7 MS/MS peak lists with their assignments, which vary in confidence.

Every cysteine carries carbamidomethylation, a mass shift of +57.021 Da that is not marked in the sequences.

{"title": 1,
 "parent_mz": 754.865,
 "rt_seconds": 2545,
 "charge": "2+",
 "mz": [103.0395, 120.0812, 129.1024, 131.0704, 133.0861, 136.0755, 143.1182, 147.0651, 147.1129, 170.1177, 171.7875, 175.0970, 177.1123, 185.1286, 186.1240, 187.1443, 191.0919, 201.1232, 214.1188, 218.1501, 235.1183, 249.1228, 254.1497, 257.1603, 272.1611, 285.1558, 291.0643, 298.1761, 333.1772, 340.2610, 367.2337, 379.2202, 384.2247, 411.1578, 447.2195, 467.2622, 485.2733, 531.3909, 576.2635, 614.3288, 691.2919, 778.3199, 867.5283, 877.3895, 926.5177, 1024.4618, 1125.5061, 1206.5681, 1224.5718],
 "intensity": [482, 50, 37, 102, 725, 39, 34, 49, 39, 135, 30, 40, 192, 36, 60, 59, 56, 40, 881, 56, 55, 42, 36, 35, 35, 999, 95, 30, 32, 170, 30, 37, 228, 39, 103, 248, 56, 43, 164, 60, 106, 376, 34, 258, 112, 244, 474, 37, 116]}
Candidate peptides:
- (carb)-GLAVTFVSDENDAK: 0.90
PTMs: carbamylation on the N-terminus
Theoretical neutral mass: 1507.7155 Da
From protein: ATP-dependent RNA helicase DDX39A (Ddx39a, Q8VDW0)
Protein positions: 384-397
Residues whose order the peaks leave open: G1-L2
Peaks accounted for:
147.11: y(1)+
218.15: y(2)+
333.18: y(3)+
447.22: y(4)+
576.26: y(5)+
691.29: y(6)+
778.32: y(7)+
877.39: y(8)+
1024.46: y(9)+
1125.51: y(10)+
1224.57: y(11)+
214.12: b(2)+
285.16: b(3)+
384.22: b(4)+
485.27: b(5)+
129.10: y(1)-H2O+
201.12: y(2)-NH3+
1206.57: y(11)-H2O+
467.26: b(5)-H2O+
614.33: b(6)-H2O+
186.12: a(2)+
257.16: a(3)+
185.13: int. LA
249.12: int. TF
254.15: int. AVT-H2O
272.16: int. AVT
120.08: imm(F)

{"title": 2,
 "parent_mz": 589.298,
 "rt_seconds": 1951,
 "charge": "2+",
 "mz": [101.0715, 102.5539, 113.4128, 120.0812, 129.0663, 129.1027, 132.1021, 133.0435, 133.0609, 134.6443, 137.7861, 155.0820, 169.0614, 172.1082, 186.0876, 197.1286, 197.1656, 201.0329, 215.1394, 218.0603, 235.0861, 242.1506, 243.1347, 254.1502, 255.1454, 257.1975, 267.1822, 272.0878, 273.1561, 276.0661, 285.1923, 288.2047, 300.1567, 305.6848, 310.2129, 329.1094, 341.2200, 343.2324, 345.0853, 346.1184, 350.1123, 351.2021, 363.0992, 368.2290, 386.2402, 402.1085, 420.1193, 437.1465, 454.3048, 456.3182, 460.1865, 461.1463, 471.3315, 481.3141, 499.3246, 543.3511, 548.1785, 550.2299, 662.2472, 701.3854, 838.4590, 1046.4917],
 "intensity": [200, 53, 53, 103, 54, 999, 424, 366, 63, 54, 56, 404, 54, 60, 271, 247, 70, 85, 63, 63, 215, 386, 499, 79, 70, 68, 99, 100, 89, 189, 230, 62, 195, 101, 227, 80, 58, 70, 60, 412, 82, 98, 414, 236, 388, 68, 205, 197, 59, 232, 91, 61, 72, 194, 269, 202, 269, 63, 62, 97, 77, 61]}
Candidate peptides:
- (carb)-KITISDCGQL: 0.90
PTMs: carbamylation on the N-terminus
Theoretical neutral mass: 1176.5809 Da
From protein: Peptidyl-prolyl cis-trans isomerase A (Ppia, P17742)
Protein positions: 155-164
Residues whose order the peaks leave open: S5-D6, C7-Q9
Peaks accounted for:
132.10: y(1)+
172.11: b(1)+
285.19: b(2)+
386.24: b(3)+
499.32: b(4)+
701.39: b(6)+
1046.49: b(9)+
242.15: y(2)-H2O+
243.13: y(2)-NH3+
300.16: y(3)-NH3+
460.19: y(4)-NH3+
662.25: y(6)-NH3+
267.18: b(2)-H2O+
368.23: b(3)-H2O+
481.31: b(4)-H2O+
257.20: a(2)+
471.33: a(4)+
345.09: int. SDC-H2O
346.12: int. CGQ
363.10: int. SDC
420.12: int. SDCG
461.15: int. DCGQ
101.07: imm(Q)
133.04: imm(C(cam))

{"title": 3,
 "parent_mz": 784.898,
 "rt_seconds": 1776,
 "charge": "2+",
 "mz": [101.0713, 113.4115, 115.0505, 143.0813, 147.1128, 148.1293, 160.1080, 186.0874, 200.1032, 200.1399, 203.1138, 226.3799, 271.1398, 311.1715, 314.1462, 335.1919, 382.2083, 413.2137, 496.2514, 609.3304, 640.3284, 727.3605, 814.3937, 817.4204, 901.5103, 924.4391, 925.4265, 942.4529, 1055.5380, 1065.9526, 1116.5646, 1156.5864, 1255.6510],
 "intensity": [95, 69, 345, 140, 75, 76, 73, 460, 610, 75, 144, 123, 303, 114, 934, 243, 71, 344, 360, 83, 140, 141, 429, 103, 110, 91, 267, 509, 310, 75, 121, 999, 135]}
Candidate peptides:
- (carb)-AAQVTIQSSGTFSTK: 0.85
PTMs: carbamylation on the N-terminus
Theoretical neutral mass: 1567.7842 Da
From protein: Alpha-2-macroglobulin (A2M, Q7SIH1)
Protein positions: 1312-1326
Residues whose order the peaks leave open: G10-F12, S13-T14
Peaks accounted for:
147.11: y(1)+
335.19: y(3)+
640.33: y(6)+
727.36: y(7)+
814.39: y(8)+
942.45: y(9)+
1055.54: y(10)+
1156.59: y(11)+
1255.65: y(12)+
115.05: b(1)+
186.09: b(2)+
314.15: b(3)+
413.21: b(4)+
924.44: y(9)-H2O+
925.43: y(9)-NH3+
496.25: b(5)-H2O+
609.33: b(6)-H2O+
200.10: int. AQ
101.07: imm(Q)

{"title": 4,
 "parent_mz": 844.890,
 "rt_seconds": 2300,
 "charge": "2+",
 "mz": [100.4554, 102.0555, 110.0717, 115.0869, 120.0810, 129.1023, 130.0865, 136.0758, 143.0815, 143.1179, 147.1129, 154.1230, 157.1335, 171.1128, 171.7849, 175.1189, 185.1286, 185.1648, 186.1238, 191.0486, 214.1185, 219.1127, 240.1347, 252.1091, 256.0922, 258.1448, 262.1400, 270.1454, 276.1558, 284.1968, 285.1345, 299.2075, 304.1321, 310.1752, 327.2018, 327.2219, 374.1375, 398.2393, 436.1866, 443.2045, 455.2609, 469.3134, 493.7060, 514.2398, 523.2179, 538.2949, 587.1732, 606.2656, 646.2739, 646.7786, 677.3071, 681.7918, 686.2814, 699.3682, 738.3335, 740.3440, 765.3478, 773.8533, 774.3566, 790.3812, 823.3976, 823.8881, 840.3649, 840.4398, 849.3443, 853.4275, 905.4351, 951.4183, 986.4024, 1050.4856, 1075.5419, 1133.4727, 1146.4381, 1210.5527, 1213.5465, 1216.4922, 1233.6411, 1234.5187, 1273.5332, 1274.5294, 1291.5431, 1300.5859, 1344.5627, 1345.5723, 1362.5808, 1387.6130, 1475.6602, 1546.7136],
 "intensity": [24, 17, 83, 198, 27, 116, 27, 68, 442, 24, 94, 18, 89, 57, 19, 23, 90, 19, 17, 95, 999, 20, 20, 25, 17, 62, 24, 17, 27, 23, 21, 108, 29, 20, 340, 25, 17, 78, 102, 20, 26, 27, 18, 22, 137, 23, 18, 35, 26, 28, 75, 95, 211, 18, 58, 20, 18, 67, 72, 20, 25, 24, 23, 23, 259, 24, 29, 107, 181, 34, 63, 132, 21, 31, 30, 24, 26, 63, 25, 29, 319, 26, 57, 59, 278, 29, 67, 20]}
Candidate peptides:
- (carb)-VALAGTFHYYSCEK: 0.90
PTMs: carbamylation on the N-terminus
Theoretical neutral mass: 1687.7664 Da
From protein: Sterol-4-alpha-carboxylate 3-dehydrogenase, decarboxylating (Nsdhl, Q9R1J0)
Protein positions: 318-331
Residues whose order the peaks leave open: none
Peaks accounted for:
147.11: y(1)+
276.16: y(2)+
436.19: y(3)+
523.22: y(4)+
686.28: y(5)+
849.34: y(6)+
986.40: y(7)+
493.71: y(7)++
1133.47: y(8)+
1234.52: y(9)+
1291.54: y(10)+
646.27: y(10)++
1362.58: y(11)+
681.79: y(11)++
1475.66: y(12)+
738.33: y(12)++
773.85: y(13)++
143.08: b(1)+
214.12: b(2)+
327.20: b(3)+
398.24: b(4)+
455.26: b(5)+
840.44: b(8)+
129.10: y(1)-H2O+
130.09: y(1)-NH3+
258.14: y(2)-H2O+
1273.53: y(10)-H2O+
1344.56: y(11)-H2O+
538.29: b(6)-H2O+
115.09: a(1)+
186.12: a(2)+
299.21: a(3)+
157.13: int. AL-CO
185.13: int. AL
285.13: int. FH
443.20: int. GTFH
102.06: imm(E)
110.07: imm(H)
120.08: imm(F)
136.08: imm(Y)
646.78: y(10)++ isotope
774.36: y(13)++ isotope
1274.53: y(10)-H2O+ isotope
1345.57: y(11)-H2O+ isotope

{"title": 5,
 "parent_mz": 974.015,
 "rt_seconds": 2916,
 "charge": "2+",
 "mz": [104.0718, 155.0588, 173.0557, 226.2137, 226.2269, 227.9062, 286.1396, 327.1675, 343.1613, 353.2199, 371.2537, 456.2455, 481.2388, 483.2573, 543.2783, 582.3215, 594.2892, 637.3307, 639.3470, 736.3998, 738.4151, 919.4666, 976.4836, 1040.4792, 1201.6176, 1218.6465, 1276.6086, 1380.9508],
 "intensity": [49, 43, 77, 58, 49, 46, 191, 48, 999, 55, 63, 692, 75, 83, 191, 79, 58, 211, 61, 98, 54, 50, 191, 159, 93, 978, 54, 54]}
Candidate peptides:
- (carb)-ELGLSSVPASGGLVGVYNGK: 0.40
Peaks accounted for:
481.24: y(4)+
637.33: y(6)+
736.40: y(7)+
1218.65: y(13)+
173.06: b(1)+
286.14: b(2)+
343.16: b(3)+
456.25: b(4)+
543.28: b(5)+
1201.62: y(13)-NH3+
483.26: int. PASGGL

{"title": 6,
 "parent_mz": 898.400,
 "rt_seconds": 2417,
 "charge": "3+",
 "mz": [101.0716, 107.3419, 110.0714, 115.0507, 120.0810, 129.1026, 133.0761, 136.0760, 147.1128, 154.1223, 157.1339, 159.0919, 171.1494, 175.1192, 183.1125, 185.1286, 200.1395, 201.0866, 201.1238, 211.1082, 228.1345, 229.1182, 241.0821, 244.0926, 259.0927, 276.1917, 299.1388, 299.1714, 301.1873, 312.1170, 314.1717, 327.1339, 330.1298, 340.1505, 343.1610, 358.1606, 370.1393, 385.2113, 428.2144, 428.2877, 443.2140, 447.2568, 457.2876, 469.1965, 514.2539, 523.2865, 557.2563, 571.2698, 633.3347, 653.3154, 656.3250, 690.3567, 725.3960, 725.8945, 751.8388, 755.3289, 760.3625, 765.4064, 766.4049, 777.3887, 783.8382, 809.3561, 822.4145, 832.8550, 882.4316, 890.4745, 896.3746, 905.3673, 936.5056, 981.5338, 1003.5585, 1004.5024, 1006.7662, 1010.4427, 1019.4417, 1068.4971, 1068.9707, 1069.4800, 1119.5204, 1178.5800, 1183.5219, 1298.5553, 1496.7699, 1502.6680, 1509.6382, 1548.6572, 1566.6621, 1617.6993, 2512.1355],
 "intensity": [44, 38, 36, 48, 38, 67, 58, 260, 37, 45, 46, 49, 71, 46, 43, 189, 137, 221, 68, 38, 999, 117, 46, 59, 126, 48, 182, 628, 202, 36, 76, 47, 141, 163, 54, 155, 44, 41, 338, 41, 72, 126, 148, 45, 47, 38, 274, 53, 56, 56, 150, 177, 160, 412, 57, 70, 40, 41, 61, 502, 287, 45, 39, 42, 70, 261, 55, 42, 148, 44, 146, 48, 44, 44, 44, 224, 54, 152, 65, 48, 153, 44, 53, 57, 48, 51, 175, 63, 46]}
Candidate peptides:
- (carb)-ALAEEVEVQDGPNDDGEM(ox)FMRPGK: 0.50
- (carb)-ALAEEVEVQDGPNDDGEMFM(ox)RPGK: 0.35
From protein: Cytochrome c1, heme protein, mitochondrial (Cyc1, Q9D0M3)
Protein positions: 147-170
Peaks accounted for under the best match:
147.11: y(1)+
301.19: y(3)+
457.29: y(4)+
882.43: y(7)+
1068.50: y(9)+
1183.52: y(10)+
1298.56: y(11)+
1509.64: y(13)+
755.33: y(13)++
1566.66: y(14)+
783.84: y(14)++
1019.44: y(18)++
1068.97: y(19)++
115.05: b(1)+
228.13: b(2)+
299.17: b(3)+
428.21: b(4)+
557.26: b(5)+
656.33: b(6)+
129.10: y(1)-H2O+
1004.50: y(9)-CH4SO+
1119.52: y(10)-CH4SO+
1502.67: y(14)-CH4SO+
1548.66: y(14)-H2O+
751.84: y(14)-CH4SO++
1617.70: y(15)-CH4SO+
896.37: y(16)-H2O++
200.14: a(2)+
157.13: int. LA-CO
185.13: int. LA
201.09: int. AE
201.12: int. EV-CO
211.11: int. EV-H2O
229.12: int. EV
241.08: int. EE-H2O
244.09: int. QD
259.09: int. EE
312.12: int. AEE-H2O
314.17: int. LAE
330.13: int. AEE
340.15: int. EEV-H2O
343.16: int. VQD
358.16: int. EEV
443.21: int. LAEE
101.07: imm(Q)
120.08: imm(F)

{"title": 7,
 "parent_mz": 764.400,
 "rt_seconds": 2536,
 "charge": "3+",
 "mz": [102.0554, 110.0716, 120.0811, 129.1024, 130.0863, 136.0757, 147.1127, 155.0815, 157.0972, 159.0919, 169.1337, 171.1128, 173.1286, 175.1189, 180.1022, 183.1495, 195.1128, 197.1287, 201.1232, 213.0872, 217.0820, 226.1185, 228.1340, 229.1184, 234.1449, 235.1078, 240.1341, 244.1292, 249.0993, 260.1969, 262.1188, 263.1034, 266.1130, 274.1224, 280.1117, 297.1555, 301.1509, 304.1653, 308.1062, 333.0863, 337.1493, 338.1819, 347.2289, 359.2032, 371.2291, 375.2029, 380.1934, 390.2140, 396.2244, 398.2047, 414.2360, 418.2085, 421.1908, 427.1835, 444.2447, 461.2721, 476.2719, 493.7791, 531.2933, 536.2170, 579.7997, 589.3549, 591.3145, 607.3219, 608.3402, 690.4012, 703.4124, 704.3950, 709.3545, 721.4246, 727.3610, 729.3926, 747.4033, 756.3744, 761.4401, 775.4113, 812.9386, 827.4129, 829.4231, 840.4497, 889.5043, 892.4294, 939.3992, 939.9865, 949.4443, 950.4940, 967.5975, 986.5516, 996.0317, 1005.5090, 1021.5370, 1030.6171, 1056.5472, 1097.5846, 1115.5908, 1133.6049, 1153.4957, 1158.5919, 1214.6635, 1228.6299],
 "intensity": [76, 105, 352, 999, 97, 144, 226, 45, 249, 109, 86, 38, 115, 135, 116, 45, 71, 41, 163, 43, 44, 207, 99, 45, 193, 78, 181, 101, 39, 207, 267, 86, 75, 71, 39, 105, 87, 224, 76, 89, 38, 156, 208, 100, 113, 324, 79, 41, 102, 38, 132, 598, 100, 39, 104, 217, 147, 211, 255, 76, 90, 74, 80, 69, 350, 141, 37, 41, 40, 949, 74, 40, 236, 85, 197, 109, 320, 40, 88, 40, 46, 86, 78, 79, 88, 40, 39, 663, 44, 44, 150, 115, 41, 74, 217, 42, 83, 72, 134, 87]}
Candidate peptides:
- (carb)-EKLCFLDKVEPQATISEIK: 0.55
- EK(carb)LCFLDKVEPQATISEIK: 0.25
Peaks accounted for under the best match:
147.11: y(1)+
260.20: y(2)+
476.27: y(4)+
589.35: y(5)+
690.40: y(6)+
761.44: y(7)+
889.50: y(8)+
986.55: y(9)+
493.78: y(9)++
1115.59: y(10)+
1214.66: y(11)+
729.39: y(13)++
996.03: y(17)++
301.15: b(2)+
414.24: b(3)+
949.44: b(7)+
129.10: y(1)-H2O+
130.09: y(1)-NH3+
371.23: y(3)-H2O+
1097.58: y(10)-H2O+
396.22: b(3)-H2O+
1158.59: b(9)-H2O+
579.80: b(9)-H2O++
297.16: int. PQA
398.20: int. PQAT
421.19: int. LCF
536.22: int. CFLD
102.06: imm(E)
120.08: imm(F)

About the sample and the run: Sample origin: Mus musculus. The sample: strain: NIH3T3; material: cell lysate; extract: biotinylated 20(S)-hydroxycholesterol probe pulldown. Digestion was done with trypsin. How were the ions fragmented? By HCD.